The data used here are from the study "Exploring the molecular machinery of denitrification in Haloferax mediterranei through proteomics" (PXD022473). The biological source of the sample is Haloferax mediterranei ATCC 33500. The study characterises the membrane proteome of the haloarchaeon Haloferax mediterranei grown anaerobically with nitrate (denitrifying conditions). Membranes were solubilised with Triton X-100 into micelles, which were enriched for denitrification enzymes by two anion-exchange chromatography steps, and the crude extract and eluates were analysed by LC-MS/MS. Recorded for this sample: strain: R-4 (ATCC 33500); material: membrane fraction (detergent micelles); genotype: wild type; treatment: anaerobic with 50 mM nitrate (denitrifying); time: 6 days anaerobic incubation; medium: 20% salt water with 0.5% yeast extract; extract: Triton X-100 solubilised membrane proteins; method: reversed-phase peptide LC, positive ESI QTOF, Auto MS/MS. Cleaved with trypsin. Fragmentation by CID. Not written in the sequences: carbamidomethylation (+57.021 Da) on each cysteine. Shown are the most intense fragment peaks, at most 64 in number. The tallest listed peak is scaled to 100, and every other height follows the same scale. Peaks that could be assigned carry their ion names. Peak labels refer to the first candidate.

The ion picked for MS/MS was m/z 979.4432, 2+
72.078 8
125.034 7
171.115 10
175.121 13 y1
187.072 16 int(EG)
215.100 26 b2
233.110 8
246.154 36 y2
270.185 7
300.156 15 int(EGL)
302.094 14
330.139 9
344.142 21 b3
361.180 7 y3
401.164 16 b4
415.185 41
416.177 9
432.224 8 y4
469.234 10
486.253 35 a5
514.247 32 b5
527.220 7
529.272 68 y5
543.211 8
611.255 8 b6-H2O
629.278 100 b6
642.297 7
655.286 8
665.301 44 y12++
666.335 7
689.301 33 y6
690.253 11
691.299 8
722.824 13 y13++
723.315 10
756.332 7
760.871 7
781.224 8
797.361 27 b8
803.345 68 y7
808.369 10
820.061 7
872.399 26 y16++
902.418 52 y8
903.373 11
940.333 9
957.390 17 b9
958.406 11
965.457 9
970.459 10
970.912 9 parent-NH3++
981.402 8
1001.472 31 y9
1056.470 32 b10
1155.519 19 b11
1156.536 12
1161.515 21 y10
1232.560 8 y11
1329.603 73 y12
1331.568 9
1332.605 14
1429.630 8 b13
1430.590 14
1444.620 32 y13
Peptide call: VDEGLDPACVVNCPADAR
Match confidence: almost certain, 99%
Formula: C79H128N24O30S2 | Theoretical neutral mass: 1956.8670 Da | Mass error: +2.5 ppm | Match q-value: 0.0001 | Species: Haloferax mediterranei | Neutral mass: 1956.872 Da | Stretches of unproven order: V1-D2